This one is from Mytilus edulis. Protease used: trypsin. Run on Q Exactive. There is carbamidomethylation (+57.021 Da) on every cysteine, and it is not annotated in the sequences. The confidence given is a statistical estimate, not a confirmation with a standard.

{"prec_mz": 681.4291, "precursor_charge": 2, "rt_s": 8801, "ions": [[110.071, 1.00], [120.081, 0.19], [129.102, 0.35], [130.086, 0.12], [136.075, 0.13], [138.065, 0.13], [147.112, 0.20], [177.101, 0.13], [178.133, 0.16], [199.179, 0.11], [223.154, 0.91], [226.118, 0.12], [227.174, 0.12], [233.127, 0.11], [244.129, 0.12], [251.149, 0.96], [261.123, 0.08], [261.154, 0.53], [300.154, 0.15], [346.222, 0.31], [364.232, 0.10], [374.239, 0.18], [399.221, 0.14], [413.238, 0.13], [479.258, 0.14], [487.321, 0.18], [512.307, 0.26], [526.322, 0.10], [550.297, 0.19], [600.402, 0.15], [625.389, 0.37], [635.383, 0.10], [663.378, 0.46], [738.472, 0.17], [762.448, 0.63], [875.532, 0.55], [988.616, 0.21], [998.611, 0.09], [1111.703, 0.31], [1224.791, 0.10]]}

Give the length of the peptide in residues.
Number of residues: 11.

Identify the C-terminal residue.
Residue: lysine (K).

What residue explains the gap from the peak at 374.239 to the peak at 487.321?
Subtraction gives 113.082, which matches the residue mass of leucine or isoleucine (L/I) (113.084).

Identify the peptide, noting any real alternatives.
QHLARRLLLNK
Conf.: firm

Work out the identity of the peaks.
147.11 y1, 261.15 y2, 374.24 y3, 487.32 y4, 600.40 y5, 762.45 b6, 875.53 b7, 988.62 b8, 129.10 y1-H2O, 130.09 y1-NH3, 244.13 y2-NH3, 110.07 imm H

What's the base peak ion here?
m/z 110.071 is labelled imm H, which refers to the immonium ion of histidine.

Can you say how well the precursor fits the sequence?
The computed m/z is 681.4280; the error is therefore +1.5 ppm.